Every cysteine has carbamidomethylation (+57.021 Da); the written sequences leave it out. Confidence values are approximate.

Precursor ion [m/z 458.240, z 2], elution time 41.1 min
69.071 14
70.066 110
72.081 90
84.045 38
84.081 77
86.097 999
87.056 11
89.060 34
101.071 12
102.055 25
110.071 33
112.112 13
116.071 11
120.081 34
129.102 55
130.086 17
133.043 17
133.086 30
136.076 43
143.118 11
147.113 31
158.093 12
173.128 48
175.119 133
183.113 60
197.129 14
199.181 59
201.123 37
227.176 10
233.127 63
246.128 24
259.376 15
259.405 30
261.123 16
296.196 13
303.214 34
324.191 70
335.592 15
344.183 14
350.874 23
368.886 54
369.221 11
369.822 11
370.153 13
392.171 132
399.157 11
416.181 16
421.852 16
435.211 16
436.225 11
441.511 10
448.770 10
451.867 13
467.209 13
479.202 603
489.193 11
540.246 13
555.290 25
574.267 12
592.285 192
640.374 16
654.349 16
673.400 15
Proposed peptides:
1. [-17.0265]-QVLLSGCR, 0.95
Chemical formula: C38H66N12O12S
Monoisotopic mass: 914.4644 Da
Explained intensity: 70%
Cleavages seen: 4 of 7
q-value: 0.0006
Explained peaks: 175.119 (y1), 392.171 (y3), 479.202 (y4), 592.285 (y5), 324.191 (b3), 158.093 (y1-17), 344.183 (y6-18^2), 84.045 (a1), 183.113 (a2), 296.196 (a3), 173.128 (internal-LS-28), 199.181 (internal-LL-28), 201.123 (internal-LS), 227.176 (internal-LL), 72.081 (immonium V), 86.097 (immonium L/I), 101.071 (immonium Q), 133.043 (immonium C(cam))

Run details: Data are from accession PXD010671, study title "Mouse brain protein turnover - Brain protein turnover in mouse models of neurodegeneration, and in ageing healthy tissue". Biological source: Mus musculus. Conditions of this sample: medium: heavy lysine (13C6-lysine) diet. Proteolysis: trypsin. The peptide ions were fragmented by HCD; the mass spectrometer was Q Exactive.